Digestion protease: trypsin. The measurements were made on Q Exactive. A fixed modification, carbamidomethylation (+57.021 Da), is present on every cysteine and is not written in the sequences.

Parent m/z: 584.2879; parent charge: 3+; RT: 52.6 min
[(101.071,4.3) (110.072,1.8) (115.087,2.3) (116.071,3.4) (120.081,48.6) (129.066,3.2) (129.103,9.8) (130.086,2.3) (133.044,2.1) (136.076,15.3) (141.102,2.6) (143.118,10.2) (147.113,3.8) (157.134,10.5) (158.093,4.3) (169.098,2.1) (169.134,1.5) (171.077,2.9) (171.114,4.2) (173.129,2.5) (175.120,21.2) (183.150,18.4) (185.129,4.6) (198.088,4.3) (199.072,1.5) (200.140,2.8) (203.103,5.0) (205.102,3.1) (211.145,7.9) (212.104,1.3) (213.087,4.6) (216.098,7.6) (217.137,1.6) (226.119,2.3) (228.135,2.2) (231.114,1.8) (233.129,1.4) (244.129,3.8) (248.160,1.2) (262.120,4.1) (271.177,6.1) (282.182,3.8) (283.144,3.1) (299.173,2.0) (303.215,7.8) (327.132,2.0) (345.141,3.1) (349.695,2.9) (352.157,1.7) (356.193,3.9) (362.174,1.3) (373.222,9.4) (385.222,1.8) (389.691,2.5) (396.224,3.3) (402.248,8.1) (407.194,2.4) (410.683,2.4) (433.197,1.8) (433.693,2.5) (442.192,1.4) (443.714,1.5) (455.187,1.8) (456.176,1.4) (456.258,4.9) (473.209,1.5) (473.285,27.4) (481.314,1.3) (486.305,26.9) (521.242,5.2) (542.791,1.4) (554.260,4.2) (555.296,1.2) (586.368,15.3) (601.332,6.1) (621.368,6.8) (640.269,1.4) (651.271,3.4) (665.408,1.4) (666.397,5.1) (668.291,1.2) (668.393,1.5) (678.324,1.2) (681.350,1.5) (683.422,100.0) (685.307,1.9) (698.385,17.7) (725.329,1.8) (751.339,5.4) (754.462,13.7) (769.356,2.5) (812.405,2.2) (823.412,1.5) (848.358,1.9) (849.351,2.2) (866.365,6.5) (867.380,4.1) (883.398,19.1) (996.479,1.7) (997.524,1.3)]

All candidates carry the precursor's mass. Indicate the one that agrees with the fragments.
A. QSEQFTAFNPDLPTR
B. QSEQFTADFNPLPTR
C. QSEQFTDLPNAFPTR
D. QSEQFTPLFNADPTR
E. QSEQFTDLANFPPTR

A = QSEQFTAFNPDLPTR. b and y ion matches: 8 for A, 5 for B, 4 for C, 4 for D and 4 for E.

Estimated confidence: 0.99
Fragment assignments: 101.071 -> a1+ | 120.081 -> F immonium | 158.093 -> y1-NH3+ | 175.120 -> y1+ | 198.088 -> b2-H2O+ | 199.072 -> b2-NH3+ | 216.098 -> b2+ | 327.132 -> b3-H2O+ | 345.141 -> b3+ | 349.695 -> y6++ | 356.193 -> y3-NH3+ | 373.222 -> y3+ | 455.187 -> b4-H2O+ | 456.176 -> b4-NH3+ | 486.305 -> y4+ | 601.332 -> y5+ | 698.385 -> y6+
Looks chimeric with: KDYFNTNIAPLAGGIR [z=3] - 244.129 -> b2+ | 402.248 -> y4+ | 407.194 -> b3+ | 473.285 -> y5+ | 554.260 -> b4+ | 586.368 -> y6+ | 683.422 -> y7+ | 754.462 -> y8+ | 769.356 -> b6+ | 883.398 -> b7+ | 996.479 -> b8+